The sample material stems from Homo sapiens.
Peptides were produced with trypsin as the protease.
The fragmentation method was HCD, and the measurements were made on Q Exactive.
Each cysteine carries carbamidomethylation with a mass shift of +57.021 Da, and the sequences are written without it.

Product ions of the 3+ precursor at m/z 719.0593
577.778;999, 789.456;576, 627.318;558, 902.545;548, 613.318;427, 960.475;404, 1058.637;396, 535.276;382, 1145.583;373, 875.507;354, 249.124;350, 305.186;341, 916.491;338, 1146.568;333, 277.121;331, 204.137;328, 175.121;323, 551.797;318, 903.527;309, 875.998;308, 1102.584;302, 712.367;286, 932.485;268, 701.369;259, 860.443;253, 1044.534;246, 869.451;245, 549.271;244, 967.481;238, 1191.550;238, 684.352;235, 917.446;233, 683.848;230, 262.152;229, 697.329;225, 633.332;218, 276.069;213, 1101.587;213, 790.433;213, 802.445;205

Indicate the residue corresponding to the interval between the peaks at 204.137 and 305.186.
The gap comes to 101.049. The residue that fits is threonine (T), residue mass 101.048.

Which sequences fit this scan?
* FEEPRPGFHGVLGINSITGK	confident, 99%

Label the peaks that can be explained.
204.137 y2 | 249.124 a2 | 277.121 b2 | 305.186 y3 | 549.271 b9++ | 577.778 b10++ | 627.318 b11++ | 683.848 b12++ | 684.352 b12++ 13C | 712.367 b13++ | 789.456 y8 | 860.443 b16-H2O++ | 869.451 b16++ | 875.507 y17++ | 902.545 y9 | 960.475 b8 | 1058.637 y11

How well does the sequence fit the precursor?
Theoretical m/z = 719.0480, thus error = +15.7 ppm.

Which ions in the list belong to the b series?
b2, b8, b9, b10, b11, b12, b13 and b16.

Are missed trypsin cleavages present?
Zero missed sites.